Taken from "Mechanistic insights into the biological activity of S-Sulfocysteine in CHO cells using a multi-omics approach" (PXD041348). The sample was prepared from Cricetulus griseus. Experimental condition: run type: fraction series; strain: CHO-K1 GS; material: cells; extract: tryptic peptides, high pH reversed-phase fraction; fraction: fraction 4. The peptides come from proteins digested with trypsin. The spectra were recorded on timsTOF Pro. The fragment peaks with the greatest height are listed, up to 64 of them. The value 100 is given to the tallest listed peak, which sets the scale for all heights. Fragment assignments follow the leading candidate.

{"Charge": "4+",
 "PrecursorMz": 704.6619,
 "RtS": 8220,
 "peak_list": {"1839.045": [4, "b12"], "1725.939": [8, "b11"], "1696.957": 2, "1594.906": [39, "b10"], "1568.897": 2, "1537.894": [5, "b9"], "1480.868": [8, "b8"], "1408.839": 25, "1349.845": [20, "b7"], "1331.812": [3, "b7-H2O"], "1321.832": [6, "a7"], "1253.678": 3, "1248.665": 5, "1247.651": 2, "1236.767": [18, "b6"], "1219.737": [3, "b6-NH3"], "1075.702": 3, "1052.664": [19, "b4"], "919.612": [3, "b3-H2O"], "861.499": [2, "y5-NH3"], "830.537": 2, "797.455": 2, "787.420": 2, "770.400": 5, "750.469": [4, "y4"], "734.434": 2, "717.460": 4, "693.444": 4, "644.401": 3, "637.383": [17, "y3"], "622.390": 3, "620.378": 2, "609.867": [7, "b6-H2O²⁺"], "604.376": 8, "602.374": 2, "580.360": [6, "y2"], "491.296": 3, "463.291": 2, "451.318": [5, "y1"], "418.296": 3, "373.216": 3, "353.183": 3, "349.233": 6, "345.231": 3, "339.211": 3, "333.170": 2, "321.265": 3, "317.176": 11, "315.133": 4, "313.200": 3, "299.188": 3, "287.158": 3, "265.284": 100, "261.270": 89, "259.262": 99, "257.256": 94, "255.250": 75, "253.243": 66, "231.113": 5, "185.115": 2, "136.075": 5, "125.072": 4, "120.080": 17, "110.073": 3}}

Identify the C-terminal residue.
Lysine (K)

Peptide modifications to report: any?
Yes; a TMTpro tag on the N-terminus, a TMTpro tag on K2 and a TMTpro tag on K18.

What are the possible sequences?
[+304.2071]-VK[+304.2071]TDPSIMGGMIVQIGEK[+304.2071]
Certainty: firm

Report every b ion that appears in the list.
b4, b6, b7, b8, b9, b10, b11 and b12.